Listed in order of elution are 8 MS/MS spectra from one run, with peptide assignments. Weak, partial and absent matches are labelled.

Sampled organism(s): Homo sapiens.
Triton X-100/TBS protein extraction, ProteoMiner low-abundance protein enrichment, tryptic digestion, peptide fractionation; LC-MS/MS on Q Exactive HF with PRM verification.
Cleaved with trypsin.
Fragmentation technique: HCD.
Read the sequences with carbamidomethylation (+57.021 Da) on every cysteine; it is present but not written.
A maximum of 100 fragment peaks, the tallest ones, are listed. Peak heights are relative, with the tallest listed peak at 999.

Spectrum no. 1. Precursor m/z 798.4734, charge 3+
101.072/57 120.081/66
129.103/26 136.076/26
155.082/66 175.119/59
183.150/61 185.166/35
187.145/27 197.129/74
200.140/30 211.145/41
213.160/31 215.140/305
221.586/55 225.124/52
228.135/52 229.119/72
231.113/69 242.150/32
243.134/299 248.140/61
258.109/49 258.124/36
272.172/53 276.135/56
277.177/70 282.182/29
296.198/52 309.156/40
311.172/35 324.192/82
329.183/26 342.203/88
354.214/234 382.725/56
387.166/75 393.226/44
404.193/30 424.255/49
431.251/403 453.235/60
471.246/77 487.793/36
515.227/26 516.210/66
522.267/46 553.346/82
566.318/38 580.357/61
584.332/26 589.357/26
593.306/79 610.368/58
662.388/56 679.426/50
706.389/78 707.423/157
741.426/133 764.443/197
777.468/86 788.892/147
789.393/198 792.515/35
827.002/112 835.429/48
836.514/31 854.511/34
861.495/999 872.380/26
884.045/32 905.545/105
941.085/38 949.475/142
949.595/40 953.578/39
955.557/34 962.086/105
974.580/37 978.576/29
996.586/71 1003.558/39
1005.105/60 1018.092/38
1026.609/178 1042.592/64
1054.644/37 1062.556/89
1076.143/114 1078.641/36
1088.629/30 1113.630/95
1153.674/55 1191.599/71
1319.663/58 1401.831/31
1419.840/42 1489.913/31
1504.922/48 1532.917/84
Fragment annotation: 175.12 -> y1 | 272.17 -> y2 | 553.35 -> y5 | 277.18 -> y5^2 | 610.37 -> y6 | 707.42 -> y7 | 354.21 -> y7^2 | 764.44 -> y8 | 382.73 -> y8^2 | 861.50 -> y9 | 431.25 -> y9^2 | 974.58 -> y10 | 487.79 -> y10^2 | 1088.63 -> y11 | 777.47 -> y15^2 | 827.00 -> y16^2 | 905.55 -> y17^2 | 962.09 -> y18^2 | 1026.61 -> y19^2 | 1076.14 -> y20^2 | 243.13 -> b2 | 342.20 -> b3 | 471.25 -> b4 | 584.33 -> b5 | 996.59 -> b8 | 1419.84 -> b12 | 1532.92 -> b13 | 953.58 -> y18-17^2 | 1018.09 -> y19-17^2 | 225.12 -> b2-18 | 324.19 -> b3-18 | 453.24 -> b4-18 | 566.32 -> b5-18 | 978.58 -> b8-18 | 1401.83 -> b12-18 | 215.14 -> a2 | 1504.92 -> a13 | 155.08 -> int. PG | 183.15 -> int. LP-28 | 185.17 -> int. LV-28 | 197.13 -> int. PV | 200.14 -> int. LN-28 | 211.15 -> int. LP | 213.16 -> int. LV | 228.14 -> int. LN | 229.12 -> int. VE | 282.18 -> int. PAL | 309.16 -> int. PGPG | 424.26 -> int. PVLN
Peptide candidates:
1. ELVELR[+0.9840]VRPVLNLPGPGPALPR (0.99)
Modifications: citrullination on R6
Theoretical neutral mass: 2392.3954 Da
Neutral mass: 2392.398 Da
Stretches of unproven order: E1-L2, P9-L11, P18-L20

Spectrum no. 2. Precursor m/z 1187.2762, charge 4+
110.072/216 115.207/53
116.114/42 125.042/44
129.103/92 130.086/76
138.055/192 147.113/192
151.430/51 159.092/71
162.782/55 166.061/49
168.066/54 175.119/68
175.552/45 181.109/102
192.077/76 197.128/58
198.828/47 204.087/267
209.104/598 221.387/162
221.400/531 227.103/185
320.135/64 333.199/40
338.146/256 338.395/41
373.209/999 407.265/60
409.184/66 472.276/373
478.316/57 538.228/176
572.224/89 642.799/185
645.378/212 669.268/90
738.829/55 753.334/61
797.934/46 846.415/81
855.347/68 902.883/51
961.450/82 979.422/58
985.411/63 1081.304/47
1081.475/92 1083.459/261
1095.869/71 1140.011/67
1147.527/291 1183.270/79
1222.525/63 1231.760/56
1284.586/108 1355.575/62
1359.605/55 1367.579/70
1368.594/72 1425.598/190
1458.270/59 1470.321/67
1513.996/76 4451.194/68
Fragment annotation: 147.11 -> y1 | 373.21 -> y3 | 472.28 -> y4 | 846.42 -> y8 | 961.45 -> y9 | 1147.53 -> y10 | 1284.59 -> y11 | 642.80 -> y11^2 | 1359.61 -> y34^3 | 209.10 -> b2 | 338.15 -> b3 | 409.18 -> b4 | 538.23 -> b5 | 669.27 -> b6 | 855.35 -> b7 | 1083.46 -> b9 | 1367.58 -> b11 | 1140.01 -> b19^2 | 129.10 -> y1-18 | 130.09 -> y1-17 | 320.14 -> b3-18 | 181.11 -> a2 | 197.13 -> int. VP | 227.10 -> int. PE | 110.07 -> imm(H) | 159.09 -> imm(W) | 1368.59 -> b11+i
Peptide candidates:
1. AHEAEMWEVHFHPSNPEHLFTCSEDGSLWHWDASTDVPEK picked at isotope +1 (0.90)
Modifications: only the fixed ones
Theoretical neutral mass: 4744.0448 Da
Neutral mass: 4745.076 Da (M+1 peak)
Stretches of unproven order: A1-H2, E8-V9, H10-F11, H12-L19, F20-W29, A33-D36, P38-E39

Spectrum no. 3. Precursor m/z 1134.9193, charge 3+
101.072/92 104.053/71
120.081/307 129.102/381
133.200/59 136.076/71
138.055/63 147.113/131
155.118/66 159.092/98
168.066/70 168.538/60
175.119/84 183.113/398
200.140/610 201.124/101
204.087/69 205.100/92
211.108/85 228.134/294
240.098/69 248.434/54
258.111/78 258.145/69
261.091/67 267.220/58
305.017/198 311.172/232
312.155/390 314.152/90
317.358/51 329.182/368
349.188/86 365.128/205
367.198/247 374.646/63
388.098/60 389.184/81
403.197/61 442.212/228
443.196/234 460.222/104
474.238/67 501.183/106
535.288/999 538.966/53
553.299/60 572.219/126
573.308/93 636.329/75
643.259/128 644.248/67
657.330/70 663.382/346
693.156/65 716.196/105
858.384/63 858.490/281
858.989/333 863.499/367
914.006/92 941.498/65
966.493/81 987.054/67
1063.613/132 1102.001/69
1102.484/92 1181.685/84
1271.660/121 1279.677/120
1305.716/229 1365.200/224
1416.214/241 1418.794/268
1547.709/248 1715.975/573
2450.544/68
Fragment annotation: 147.11 -> y1 | 535.29 -> y4 | 663.38 -> y5 | 863.50 -> y7 | 1063.61 -> y9 | 1305.72 -> y11 | 1418.79 -> y12 | 1715.98 -> y15 | 858.49 -> y15^2 | 1279.68 -> y23^2 | 1365.20 -> y25^2 | 228.13 -> b2 | 329.18 -> b3 | 460.22 -> b4 | 573.31 -> b5 | 129.10 -> y1-18 | 258.15 -> y2-17 | 914.01 -> y16-17^2 | 211.11 -> b2-17 | 311.17 -> b3-18 | 312.16 -> b3-17 | 442.21 -> b4-18 | 443.20 -> b4-17 | 657.33 -> b6-17 | 101.07 -> a1 | 200.14 -> a2 | 183.11 -> int. VT-18 | 201.12 -> int. VT | 240.10 -> int. EQ-18 | 258.11 -> int. EQ | 389.18 -> int. PYQ | 104.05 -> imm(M) | 136.08 -> imm(Y) | 159.09 -> imm(W) | 858.99 -> y15^2+i
Peptide candidates:
1. QVTMLTGNGGGWN[+0.9840]IEQPSILNQSLSLKPYQK (0.55)
2. QVTMLTGN[+0.9840]GGGWNIEQPSILNQSLSLKPYQK (0.30)
3. QVTMLTGNGGGWNIEQ[+0.9840]PSILNQSLSLKPYQK (0.15)
Neutral mass: 3401.736 Da

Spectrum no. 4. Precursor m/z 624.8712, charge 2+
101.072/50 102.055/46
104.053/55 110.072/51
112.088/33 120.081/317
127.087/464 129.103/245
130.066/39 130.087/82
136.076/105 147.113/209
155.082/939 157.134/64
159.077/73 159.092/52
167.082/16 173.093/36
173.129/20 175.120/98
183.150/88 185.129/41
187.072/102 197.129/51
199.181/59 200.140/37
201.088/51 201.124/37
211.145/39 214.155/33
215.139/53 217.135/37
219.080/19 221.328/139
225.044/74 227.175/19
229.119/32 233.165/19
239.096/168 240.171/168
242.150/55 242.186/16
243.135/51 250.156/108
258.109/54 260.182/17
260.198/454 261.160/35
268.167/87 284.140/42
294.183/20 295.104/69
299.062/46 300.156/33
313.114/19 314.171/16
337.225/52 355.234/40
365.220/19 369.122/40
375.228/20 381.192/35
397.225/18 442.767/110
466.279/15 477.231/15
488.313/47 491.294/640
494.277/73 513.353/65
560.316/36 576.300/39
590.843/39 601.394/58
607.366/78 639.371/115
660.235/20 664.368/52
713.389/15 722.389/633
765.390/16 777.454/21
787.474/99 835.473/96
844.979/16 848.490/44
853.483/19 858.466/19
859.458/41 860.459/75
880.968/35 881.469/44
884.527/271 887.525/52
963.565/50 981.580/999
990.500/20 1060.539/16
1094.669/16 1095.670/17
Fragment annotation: 147.11 -> y1 | 260.20 -> y2 | 375.23 -> y3 | 488.31 -> y4 | 601.39 -> y5 | 787.47 -> y6 | 884.53 -> y7 | 442.77 -> y7^2 | 981.58 -> y8 | 491.29 -> y8^2 | 1094.67 -> y9 | 155.08 -> b2 | 268.17 -> b3 | 365.22 -> b4 | 129.10 -> y1-18 | 130.09 -> y1-17 | 242.19 -> y2-18 | 963.57 -> y8-18 | 250.16 -> b3-18 | 127.09 -> a2 | 240.17 -> a3 | 337.23 -> a4 | 183.15 -> int. PI-28 | 199.18 -> int. LL-28 | 201.12 -> int. LD-28 | 211.15 -> int. PI | 227.18 -> int. LL | 229.12 -> int. LD | 284.14 -> int. PW | 381.19 -> int. PPW | 397.23 -> int. PWL | 494.28 -> int. IPPW | 607.37 -> int. PPWLL | 722.39 -> int. PPWLLD | 159.09 -> imm(W) | 1095.67 -> y9+i
Peptide candidates:
1. GPIPPWLLDIK (0.99)
Modifications: none
Theoretical neutral mass: 1247.7278 Da
Neutral mass: 1247.728 Da
Stretches of unproven order: G1-P2

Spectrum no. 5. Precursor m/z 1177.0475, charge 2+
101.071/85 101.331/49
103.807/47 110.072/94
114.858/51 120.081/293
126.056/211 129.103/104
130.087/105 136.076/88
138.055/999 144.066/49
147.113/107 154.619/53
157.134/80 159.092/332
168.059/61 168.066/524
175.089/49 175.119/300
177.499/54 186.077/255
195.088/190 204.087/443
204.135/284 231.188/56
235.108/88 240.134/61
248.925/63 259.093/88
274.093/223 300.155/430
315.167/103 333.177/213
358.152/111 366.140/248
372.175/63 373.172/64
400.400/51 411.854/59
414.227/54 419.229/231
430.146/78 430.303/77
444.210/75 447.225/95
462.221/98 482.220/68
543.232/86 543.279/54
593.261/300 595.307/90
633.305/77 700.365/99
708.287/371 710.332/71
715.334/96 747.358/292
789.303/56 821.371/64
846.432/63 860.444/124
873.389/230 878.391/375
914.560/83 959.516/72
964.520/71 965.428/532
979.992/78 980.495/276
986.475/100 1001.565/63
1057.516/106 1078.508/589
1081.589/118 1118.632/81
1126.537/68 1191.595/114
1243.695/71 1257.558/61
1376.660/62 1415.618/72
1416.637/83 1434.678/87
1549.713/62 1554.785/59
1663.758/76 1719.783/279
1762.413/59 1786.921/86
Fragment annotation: 147.11 -> y1 | 204.14 -> y2 | 333.18 -> y3 | 462.22 -> y4 | 593.26 -> y5 | 708.29 -> y6 | 821.37 -> y7 | 878.39 -> y8 | 965.43 -> y9 | 1078.51 -> y10 | 1191.60 -> y11 | 1434.68 -> y13 | 1719.78 -> y16 | 300.16 -> b3 | 447.23 -> b4 | 633.31 -> b5 | 129.10 -> y1-18 | 130.09 -> y1-17 | 315.17 -> y3-18 | 444.21 -> y4-18 | 1257.56 -> b11-17 | 157.13 -> a2 | 419.23 -> a4 | 358.15 -> int. WGN | 373.17 -> int. SGLD | 120.08 -> imm(F) | 159.09 -> imm(W)
Peptide candidates:
1. LADFWGNNNEILSGLDMEEGK picked at isotope +1 (0.90)
Modifications: none
Theoretical neutral mass: 2351.0740 Da
Neutral mass: 2352.080 Da (M+1 peak)
Stretches of unproven order: L1-D3, G6-N8, N9-E10

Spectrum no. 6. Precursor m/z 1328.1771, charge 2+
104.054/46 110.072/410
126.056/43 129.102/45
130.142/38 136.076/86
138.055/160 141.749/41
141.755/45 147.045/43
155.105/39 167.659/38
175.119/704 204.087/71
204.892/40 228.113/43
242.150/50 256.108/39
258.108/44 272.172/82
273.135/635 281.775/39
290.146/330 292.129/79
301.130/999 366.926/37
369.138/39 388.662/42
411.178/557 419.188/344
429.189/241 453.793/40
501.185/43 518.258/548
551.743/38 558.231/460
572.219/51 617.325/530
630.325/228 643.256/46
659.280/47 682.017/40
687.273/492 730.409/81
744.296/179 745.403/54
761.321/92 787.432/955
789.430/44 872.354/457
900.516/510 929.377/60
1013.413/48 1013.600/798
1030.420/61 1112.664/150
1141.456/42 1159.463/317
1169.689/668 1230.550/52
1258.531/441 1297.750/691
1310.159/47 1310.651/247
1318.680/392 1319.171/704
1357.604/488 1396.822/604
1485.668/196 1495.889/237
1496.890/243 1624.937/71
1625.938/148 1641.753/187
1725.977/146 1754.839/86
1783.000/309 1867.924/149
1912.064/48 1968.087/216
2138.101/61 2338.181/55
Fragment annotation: 175.12 -> y1 | 290.15 -> y2 | 419.19 -> y3 | 518.26 -> y4 | 617.33 -> y5 | 730.41 -> y6 | 787.43 -> y7 | 900.52 -> y8 | 1013.60 -> y9 | 1112.66 -> y10 | 1169.69 -> y11 | 1297.75 -> y12 | 1396.82 -> y13 | 1495.89 -> y14 | 1624.94 -> y15 | 1725.98 -> y16 | 1783.00 -> y17 | 1968.09 -> y19 | 301.13 -> b2 | 429.19 -> b3 | 558.23 -> b4 | 687.27 -> b5 | 744.30 -> b6 | 872.35 -> b7 | 929.38 -> b8 | 1030.42 -> b9 | 1159.46 -> b10 | 1258.53 -> b11 | 1357.60 -> b12 | 1485.67 -> b13 | 1641.75 -> b15 | 1754.84 -> b16 | 1867.92 -> b17 | 411.18 -> b3-18 | 1141.46 -> b10-18 | 273.14 -> a2 | 659.28 -> a5 | 1318.68 -> parent-18^2 | 1319.17 -> parent-17^2 | 258.11 -> int. QE | 292.13 -> int. YQ | 110.07 -> imm(H) | 136.08 -> imm(Y) | 1496.89 -> y14+i | 1625.94 -> y15+i
Peptide candidates:
1. HYQEEGQGTEVVQGVLLGLVVEDR picked at isotope +1 (0.90)
Modifications: none
Theoretical neutral mass: 2653.3348 Da
Neutral mass: 2654.340 Da (M+1 peak)
Stretches of unproven order: H1-Y2

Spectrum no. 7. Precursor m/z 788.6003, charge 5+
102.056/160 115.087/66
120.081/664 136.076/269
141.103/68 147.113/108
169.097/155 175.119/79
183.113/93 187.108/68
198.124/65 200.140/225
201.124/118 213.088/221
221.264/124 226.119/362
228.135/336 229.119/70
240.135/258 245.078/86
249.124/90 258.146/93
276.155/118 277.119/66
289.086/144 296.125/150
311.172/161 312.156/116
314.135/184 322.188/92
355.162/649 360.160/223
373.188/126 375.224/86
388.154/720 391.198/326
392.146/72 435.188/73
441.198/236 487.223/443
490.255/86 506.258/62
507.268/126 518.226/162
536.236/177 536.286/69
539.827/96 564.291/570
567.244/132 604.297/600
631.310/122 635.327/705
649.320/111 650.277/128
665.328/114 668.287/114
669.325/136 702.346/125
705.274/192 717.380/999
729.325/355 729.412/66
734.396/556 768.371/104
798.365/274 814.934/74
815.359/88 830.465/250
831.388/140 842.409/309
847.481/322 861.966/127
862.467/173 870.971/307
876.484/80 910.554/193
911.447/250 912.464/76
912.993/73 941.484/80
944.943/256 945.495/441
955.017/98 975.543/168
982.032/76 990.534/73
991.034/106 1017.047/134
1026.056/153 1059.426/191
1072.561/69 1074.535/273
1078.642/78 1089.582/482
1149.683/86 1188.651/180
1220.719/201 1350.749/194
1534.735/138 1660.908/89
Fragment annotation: 147.11 -> y1 | 276.16 -> y2 | 375.22 -> y3 | 490.26 -> y4 | 604.30 -> y5 | 717.38 -> y6 | 830.47 -> y7 | 945.50 -> y8 | 1074.54 -> y9 | 1534.74 -> y13 | 944.94 -> y16^2 | 228.14 -> b2 | 391.20 -> b3 | 702.35 -> b6 | 831.39 -> b7 | 870.97 -> b15^2 | 955.02 -> b17^2 | 990.53 -> b18^2 | 1026.06 -> b19^2 | 258.15 -> y2-18 | 373.19 -> b3-18 | 861.97 -> b15-18^2 | 862.47 -> b15-17^2 | 982.03 -> b18-17^2 | 1017.05 -> b19-18^2 | 200.14 -> a2 | 240.14 -> int. PAA | 296.13 -> int. PDT-18 | 311.17 -> int. PAAA | 312.16 -> int. PDV | 314.14 -> int. PDT | 355.16 -> int. PQE | 392.15 -> int. FED | 441.20 -> int. PDVE | 536.29 -> int. PAAAPQ | 567.24 -> int. PQEPD | 668.29 -> int. PQEPDT | 705.27 -> int. PDTFED | 102.06 -> imm(E) | 120.08 -> imm(F) | 136.08 -> imm(Y) | 991.03 -> b18^2+i
Peptide candidates:
1. QVYPDVEPGYLRPLIPAAAPQEPDTFEDIINDVEK (0.98)
Modifications: none
Theoretical neutral mass: 3937.9626 Da
Neutral mass: 3937.965 Da
Stretches of unproven order: Q1-V2, P4-V6, P8-I15, P16-A17, P20-E22, P23-F26

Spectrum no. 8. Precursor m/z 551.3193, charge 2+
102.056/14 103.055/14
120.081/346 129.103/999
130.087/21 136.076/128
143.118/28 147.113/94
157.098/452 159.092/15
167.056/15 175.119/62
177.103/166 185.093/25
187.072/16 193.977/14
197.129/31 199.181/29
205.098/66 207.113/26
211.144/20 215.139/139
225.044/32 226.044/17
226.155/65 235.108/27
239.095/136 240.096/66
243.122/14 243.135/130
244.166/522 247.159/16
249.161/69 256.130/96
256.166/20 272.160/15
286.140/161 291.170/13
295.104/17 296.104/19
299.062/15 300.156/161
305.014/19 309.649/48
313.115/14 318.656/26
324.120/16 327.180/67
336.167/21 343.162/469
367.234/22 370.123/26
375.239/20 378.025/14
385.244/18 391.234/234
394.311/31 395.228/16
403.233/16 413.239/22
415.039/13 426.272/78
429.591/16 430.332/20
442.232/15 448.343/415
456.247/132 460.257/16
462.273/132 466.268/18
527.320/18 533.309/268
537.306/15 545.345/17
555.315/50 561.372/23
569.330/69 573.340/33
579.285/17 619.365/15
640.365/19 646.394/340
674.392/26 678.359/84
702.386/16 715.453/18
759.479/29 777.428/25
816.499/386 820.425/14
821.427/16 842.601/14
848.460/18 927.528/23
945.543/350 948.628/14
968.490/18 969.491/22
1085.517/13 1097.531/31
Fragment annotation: 147.11 -> y1 | 244.17 -> y2 | 391.23 -> y3 | 462.27 -> y4 | 533.31 -> y5 | 646.39 -> y6 | 759.48 -> y7 | 816.50 -> y8 | 945.54 -> y9 | 157.10 -> b1 | 286.14 -> b2 | 343.16 -> b3 | 456.25 -> b4 | 569.33 -> b5 | 640.37 -> b6 | 130.09 -> y1-17 | 226.16 -> y2-18 | 927.53 -> y9-18 | 129.10 -> a1 | 187.07 -> int. EG | 256.17 -> int. LAA | 300.16 -> int. EGL | 403.23 -> int. LAAF | 413.24 -> int. EGLL | 102.06 -> imm(E) | 120.08 -> imm(F)
Peptide candidates:
1. [+43.0058]-IEGLLAAFPK (0.99)
Modifications: carbamylation on the N-terminus
Theoretical neutral mass: 1100.6230 Da
Neutral mass: 1100.624 Da
Stretches of unproven order: none